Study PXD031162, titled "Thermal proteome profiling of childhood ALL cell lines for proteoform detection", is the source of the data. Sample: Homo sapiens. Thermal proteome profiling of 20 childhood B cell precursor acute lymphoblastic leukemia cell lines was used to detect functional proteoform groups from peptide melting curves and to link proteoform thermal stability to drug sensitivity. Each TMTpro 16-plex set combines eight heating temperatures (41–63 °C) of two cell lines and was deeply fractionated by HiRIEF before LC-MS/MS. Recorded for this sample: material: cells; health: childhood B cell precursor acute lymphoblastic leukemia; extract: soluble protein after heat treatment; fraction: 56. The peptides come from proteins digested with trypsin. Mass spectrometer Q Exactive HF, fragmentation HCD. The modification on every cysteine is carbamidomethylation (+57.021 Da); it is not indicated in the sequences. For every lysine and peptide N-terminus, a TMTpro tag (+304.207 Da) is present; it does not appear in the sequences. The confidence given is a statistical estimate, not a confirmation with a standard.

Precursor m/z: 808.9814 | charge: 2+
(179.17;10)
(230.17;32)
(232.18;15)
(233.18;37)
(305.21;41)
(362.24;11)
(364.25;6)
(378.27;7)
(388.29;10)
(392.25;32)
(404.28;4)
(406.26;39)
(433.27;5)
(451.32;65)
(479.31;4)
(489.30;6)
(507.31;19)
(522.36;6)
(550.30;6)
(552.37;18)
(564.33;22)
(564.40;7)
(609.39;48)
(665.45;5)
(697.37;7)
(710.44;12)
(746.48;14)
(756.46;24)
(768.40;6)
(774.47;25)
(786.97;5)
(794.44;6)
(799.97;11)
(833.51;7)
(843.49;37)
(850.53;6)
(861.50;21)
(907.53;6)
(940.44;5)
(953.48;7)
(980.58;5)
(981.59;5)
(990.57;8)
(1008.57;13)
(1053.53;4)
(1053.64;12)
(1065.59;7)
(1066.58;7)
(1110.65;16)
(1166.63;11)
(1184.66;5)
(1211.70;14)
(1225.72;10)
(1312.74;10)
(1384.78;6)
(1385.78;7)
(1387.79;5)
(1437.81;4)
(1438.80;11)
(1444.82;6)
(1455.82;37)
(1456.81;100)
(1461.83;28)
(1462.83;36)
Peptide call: SPFGTITSAK, almost certain
Calculated monoisotopic mass: 1615.9431 Da | Explained intensity: 30% | Peptide ends: one end was not made by the enzyme | Stretches of unproven order: G4-T5
Peak assignments: whole tag = 305.21; a1 = 364.25; b1 = 392.25; y1 = 451.32; b2 = 489.30; y2 = 522.36; y3 = 609.39; y4 = 710.44; b5 = 794.44; precursor-H2O++ = 799.97; b6 = 907.53; a7 = 980.58; y7 = 981.59; b7-H2O = 990.57; b7 = 1008.57; y8-H2O = 1110.65; b9 = 1166.63; y9 = 1225.72
Likely co-fragmented peptide: TTGPLSFGTK, 2+, precursor 808.98. Ions: b2 = 507.31; y2 = 552.37; b3 = 564.33; y4 = 756.46; b5 = 774.47; y5 = 843.49; b6 = 861.50; b8 = 1065.59; y9 = 1211.70